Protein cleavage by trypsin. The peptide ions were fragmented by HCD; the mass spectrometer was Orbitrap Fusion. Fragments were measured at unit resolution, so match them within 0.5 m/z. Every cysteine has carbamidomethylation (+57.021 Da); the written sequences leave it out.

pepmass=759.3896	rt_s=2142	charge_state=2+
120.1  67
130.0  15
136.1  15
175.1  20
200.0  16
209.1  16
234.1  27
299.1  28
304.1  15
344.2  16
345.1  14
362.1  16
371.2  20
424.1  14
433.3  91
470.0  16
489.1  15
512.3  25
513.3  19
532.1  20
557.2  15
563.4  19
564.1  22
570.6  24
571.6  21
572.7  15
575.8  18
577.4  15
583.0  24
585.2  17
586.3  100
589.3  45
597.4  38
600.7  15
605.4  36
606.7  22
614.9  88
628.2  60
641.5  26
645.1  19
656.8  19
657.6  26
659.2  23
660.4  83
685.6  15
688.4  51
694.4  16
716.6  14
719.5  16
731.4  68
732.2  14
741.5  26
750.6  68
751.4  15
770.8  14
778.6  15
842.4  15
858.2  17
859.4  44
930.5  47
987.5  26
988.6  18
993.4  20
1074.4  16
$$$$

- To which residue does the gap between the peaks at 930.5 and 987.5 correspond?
  The peaks are 57.0 apart, matching glycine (G) with residue mass 57.0.

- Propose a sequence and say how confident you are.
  {"AAFGPSGAQAAGVAQSK": "99%"}

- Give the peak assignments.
  586.3 [y13++], 433.3 [y4+], 614.9 [y14++], 660.4 [y7+], 731.4 [y8+], 750.6 [precursor-H2O++], 120.1 [immonium F], 688.4 [y15++], 930.5 [y10+], 589.3 [y6+], 859.4 [y9+], 234.1 [y2+], 987.5 [y11+], 659.2 [b8+], 988.6 [y11+ isotope], 1074.4 [y12+], 362.1 [y3+], 344.2 [y3-H2O+], 842.4 [y9-NH3+], 130.0 [y1-NH3+], 732.2 [y8+ isotope]